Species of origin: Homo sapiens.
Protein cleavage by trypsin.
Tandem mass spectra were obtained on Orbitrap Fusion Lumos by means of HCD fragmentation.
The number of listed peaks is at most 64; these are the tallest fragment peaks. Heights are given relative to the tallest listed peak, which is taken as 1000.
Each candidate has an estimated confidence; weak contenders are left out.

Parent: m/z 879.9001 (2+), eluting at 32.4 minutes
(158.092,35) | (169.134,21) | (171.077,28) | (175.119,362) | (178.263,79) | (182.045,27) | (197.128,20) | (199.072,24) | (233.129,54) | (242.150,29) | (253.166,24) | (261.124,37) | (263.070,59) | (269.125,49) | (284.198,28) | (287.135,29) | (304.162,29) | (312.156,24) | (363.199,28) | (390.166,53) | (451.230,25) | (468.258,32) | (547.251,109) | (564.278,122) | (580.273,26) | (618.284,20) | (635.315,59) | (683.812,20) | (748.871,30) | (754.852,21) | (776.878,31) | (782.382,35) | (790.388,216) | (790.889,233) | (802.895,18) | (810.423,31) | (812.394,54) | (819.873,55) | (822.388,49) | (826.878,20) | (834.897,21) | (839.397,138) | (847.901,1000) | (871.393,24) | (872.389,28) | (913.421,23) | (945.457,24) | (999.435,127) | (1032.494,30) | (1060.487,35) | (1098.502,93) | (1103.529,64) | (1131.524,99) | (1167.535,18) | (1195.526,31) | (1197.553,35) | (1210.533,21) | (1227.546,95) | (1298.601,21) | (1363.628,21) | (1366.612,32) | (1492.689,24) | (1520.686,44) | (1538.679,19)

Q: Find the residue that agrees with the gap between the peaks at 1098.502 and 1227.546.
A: The residue matching the gap of 129.044 is glutamate (E), residue mass 129.043.

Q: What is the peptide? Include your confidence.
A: DM[Oxidation]IREVC[Carbamidomethyl]GFAPYER
Assignment confidence: very strong
Other candidates: none

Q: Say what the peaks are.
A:
  158.092 y(1)-NH3
  175.119 y(1)
  199.072 b(2)-CH4SO
  263.070 b(2)
  287.135 y(2)-NH3
  304.162 y(2)
  312.156 b(3)-CH4SO
  390.166 internal-PYE
  468.258 b(4)-CH4SO
  547.251 y(4)-NH3
  564.278 y(4)
  618.284 y(5)-NH3
  635.315 y(5)
  683.812 y(11)-NH3^2+
  748.871 y(12)^2+
  782.382 y(6)
  790.388 y(13)-CH4SO^2+
  790.889 y(13)-CH4SO^2+ 13C
  822.388 y(13)^2+
  839.397 y(7)
  847.901 precursor-CH4SO^2+
  871.393 precursor-NH3^2+
  913.421 b(8)-CH4SO
  999.435 y(8)
  1060.487 b(9)-CH4SO
  1098.502 y(9)
  1131.524 b(10)-CH4SO
  1167.535 a(10)
  1195.526 b(10)
  1227.546 y(10)
  1366.612 y(11)-NH3
  1520.686 b(13)-CH4SO

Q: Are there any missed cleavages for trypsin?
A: 1, C-terminal to R4.

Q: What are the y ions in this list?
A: y1, y2, y4, y5, y6, y7, y8, y9, y10, y12 and y13.

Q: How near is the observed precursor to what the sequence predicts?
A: The error is -0.5 ppm relative to the theoretical m/z of 879.9005.